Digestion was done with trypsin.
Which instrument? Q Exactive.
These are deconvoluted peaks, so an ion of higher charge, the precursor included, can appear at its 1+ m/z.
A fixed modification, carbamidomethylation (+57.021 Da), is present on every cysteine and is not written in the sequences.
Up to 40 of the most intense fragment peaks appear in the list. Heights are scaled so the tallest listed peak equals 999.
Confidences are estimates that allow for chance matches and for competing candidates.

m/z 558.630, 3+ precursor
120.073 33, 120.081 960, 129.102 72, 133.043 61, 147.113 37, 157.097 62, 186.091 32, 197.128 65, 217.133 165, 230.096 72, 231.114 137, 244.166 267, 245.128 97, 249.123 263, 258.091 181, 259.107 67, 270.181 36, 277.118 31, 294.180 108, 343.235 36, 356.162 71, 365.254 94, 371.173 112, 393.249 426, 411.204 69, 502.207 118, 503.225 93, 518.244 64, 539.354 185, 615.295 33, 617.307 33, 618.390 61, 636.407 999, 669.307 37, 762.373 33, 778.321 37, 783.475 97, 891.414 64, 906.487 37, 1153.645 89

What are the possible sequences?
EFPFPCLFPPVVPK
How sure: 0.99

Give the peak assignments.
636.407 is y6, 120.081 is immonium F, 393.249 is internal PPVV, 244.166 is y2, 249.123 is a2, 539.354 is y5, 258.091 is internal PC, 217.133 is internal FP-CO, 371.173 is internal PCL, 294.180 is internal PPV, 245.128 is internal FP, 783.475 is y7, 503.225 is b4-H2O, 1153.645 is y10, 230.096 is internal PC-CO, 129.102 is y1-H2O, 356.162 is b3-H2O, 259.107 is b2-H2O, 197.128 is internal PV, 518.244 is internal FPCL, 891.414 is b7, 133.043 is immonium C(cam), 778.321 is b6, 147.113 is y1, 270.181 is y5++, 343.235 is y3, 615.295 is internal PFPCL, 277.118 is b2

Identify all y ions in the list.
y1, y2, y3, y5, y6, y7 and y10.

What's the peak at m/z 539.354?
The ion at m/z 539.354 is y5, corresponding to the last 5 residues (PVVPK), charge 1+.

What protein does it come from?
2,3-bisphosphoglycerate-independent phosphoglycerate mutase (NEMVEDRAFT_v1g183697, A7RZB7), residues 303 to 316; number of other genes with the same peptide: 1.